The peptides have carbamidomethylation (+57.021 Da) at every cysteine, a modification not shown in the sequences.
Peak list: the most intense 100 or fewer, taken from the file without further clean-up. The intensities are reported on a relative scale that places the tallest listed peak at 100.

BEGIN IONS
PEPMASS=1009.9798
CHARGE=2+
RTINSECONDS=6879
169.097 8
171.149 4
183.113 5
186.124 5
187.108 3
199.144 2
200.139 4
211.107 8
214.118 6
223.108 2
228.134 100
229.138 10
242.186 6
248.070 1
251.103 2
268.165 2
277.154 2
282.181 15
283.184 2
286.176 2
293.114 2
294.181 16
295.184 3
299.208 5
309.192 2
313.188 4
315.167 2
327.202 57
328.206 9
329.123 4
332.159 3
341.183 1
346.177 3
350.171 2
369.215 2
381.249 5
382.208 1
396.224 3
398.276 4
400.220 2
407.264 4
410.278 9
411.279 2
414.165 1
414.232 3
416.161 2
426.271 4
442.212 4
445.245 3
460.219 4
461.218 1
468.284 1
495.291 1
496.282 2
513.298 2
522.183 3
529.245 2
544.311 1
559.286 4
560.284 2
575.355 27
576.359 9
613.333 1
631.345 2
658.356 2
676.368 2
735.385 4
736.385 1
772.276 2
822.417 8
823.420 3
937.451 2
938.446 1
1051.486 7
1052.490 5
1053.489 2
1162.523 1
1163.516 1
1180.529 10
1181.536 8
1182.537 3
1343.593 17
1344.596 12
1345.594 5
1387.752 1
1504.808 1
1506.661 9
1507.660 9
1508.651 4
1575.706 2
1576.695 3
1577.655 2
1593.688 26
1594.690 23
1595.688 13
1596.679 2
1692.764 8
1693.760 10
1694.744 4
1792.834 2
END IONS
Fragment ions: 169.097 (internal PA), 171.149 (internal VV-CO), 186.124 (internal NV-CO), 187.108 (internal VS), 199.144 (internal VV), 200.139 (a2), 211.107 (b2-NH3), 214.118 (internal NV), 223.108 (internal SY-CO), 228.134 (b2), 229.138 (b2 13C), 242.186 (internal LK), 248.070 (internal SC), 251.103 (internal SY), 268.165 (internal VVS-H2O), 277.154 (y2-NH3), 282.181 (internal PAL), 283.184 (internal PAL 13C), 286.176 (internal VVS), 293.114 (internal YE), 294.181 (y2), 295.184 (y2 13C), 299.208 (a3), 309.192 (b3-H2O), 313.188 (internal NVV), 327.202 (b3), 328.206 (b3 13C), 332.159 (internal VSY-H2O), 350.171 (internal VSY), 398.276 (a4), 400.220 (internal NVVS), 407.264 (y3), 410.278 (internal PALK), 411.279 (internal PALK 13C), 414.165 (internal SYY), 416.161 (internal SCPA), 426.271 (b4), 442.212 (internal CPAL), 460.219 (y8-H2O++), 495.291 (b5-H2O), 496.282 (b5-NH3), 513.298 (b5), 522.183 (internal YEND), 575.355 (y5), 576.359 (y5 13C), 658.356 (b6-H2O), 676.368 (b6), 735.385 (y6), 736.385 (y6 13C), 822.417 (y7), 823.420 (y7 13C), 937.451 (y8), 938.446 (y8 13C), 1051.486 (y9), 1052.490 (y9 13C), 1053.489 (y9 13C2), 1162.523 (y10-H2O), 1163.516 (y10-H2O 13C), 1180.529 (y10), 1181.536 (y10 13C), 1182.537 (y10 13C2), 1343.593 (y11), 1344.596 (y11 13C), 1345.594 (y11 13C2), 1506.661 (y12), 1507.660 (y12 13C), 1508.651 (y12 13C2), 1593.688 (y13), 1594.690 (y13 13C), 1595.688 (y13 13C2), 1596.679 (y13 13C3), 1692.764 (y14), 1693.760 (y14 13C)
What it could be: {"LNVVSYYENDSCPALKF": "99%"}
Mass error: -0.2 ppm
Source protein: Sugar ABC transporter, periplasmic sugar-binding protein (SPO0379, Q5LXG2)
Residues: 316-332
Species: Ruegeria pomeroyi

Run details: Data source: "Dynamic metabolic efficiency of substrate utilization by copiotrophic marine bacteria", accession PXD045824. Organisms in this study: Alteromonas macleodii and Ruegeria pomeroyi DSS-3. Protein cleavage by trypsin. The mass spectrometer used for acquisition was Orbitrap Fusion.